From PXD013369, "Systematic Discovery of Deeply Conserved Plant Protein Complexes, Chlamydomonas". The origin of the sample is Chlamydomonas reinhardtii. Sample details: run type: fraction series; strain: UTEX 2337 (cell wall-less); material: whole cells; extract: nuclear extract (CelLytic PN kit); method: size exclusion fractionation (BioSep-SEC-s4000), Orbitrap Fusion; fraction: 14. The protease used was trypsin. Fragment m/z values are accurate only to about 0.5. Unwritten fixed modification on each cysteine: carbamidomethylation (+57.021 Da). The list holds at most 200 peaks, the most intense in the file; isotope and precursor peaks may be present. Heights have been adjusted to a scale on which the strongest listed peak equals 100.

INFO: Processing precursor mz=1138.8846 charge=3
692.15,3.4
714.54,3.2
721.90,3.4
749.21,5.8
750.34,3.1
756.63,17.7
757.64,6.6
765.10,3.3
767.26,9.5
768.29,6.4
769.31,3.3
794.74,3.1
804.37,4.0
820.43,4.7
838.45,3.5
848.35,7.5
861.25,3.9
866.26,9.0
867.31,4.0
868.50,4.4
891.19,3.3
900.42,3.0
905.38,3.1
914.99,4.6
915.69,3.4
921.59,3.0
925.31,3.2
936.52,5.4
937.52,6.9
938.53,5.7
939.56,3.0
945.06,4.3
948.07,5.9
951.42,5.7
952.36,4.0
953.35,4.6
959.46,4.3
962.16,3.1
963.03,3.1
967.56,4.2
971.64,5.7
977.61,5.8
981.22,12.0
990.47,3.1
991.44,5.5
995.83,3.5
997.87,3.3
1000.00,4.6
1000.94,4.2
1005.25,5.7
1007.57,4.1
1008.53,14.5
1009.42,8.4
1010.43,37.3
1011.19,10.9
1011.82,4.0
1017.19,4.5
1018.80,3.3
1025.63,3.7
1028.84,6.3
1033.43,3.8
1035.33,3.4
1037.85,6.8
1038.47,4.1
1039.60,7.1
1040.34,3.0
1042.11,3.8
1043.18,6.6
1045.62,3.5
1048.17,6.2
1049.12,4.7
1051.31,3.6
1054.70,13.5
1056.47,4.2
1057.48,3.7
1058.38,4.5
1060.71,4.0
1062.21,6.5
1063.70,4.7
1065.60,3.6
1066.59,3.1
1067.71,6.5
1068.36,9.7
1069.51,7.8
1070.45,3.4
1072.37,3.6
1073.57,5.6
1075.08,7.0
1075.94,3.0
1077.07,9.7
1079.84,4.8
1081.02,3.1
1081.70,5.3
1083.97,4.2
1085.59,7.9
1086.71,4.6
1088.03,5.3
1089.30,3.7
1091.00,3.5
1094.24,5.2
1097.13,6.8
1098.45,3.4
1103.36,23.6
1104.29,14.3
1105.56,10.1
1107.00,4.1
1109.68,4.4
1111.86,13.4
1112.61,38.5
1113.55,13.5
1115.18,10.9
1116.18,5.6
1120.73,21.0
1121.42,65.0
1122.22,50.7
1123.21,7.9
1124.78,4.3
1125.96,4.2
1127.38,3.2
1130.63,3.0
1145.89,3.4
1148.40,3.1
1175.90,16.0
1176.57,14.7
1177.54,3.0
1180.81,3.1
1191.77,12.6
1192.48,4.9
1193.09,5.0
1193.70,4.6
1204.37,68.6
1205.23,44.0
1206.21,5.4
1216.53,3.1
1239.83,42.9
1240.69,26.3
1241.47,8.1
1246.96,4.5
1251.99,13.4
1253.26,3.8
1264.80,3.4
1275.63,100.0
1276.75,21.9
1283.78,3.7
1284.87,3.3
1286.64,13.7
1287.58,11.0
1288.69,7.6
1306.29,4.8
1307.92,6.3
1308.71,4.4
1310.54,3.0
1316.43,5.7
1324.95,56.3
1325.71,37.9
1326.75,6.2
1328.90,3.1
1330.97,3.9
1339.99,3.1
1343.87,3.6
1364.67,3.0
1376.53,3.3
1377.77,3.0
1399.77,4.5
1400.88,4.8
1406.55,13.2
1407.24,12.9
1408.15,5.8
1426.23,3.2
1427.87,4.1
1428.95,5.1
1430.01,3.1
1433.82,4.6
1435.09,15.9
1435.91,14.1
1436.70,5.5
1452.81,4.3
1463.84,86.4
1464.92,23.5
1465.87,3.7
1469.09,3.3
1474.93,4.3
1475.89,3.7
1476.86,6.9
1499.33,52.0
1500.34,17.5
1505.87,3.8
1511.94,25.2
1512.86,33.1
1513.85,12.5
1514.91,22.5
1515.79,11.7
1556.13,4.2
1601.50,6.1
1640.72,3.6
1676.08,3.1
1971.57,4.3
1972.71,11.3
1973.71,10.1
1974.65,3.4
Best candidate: DVGFAGGYVAAGGADSAVEALHLPGGAVTGLSCPDR
Posterior probability: 90%
Also possible: nothing close
Modifications: only the fixed ones | Calculated monoisotopic mass: 3413.6310 Da | Mass error: +0.3 ppm | Intensity explained: 19% | Bonds covered: 13 of 35 | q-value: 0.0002 | Protein: SRCR domain-containing protein (CHLRE_04g219050v5, A0A2K3DU40) | Protein positions: 781-816 | Organism: Chlamydomonas reinhardtii | Observed mass: 3413.632 Da | Stretches of unproven order: D1-G7, G13-A14, D15-S16, A17-H22, P24-V28, G30-C33, P34-R36
Annotated peaks: 1204.37 y25++, 1324.95 y28++, 1239.83 y26++, 1010.43 y20++, 1514.91 b33++, 1175.90 y24++, 1435.09 y30++ or b32++, 1008.53 b11 or b22++, 1286.64 y13, 1111.86 y22++, 1406.55 y29++, 1287.58 y13 isotope, 767.26 b8, 866.26 b9, 937.52 b10, 1400.88 y14 isotope, 1399.77 y14, 867.31 b9 isotope, 804.37 y7, 905.38 y8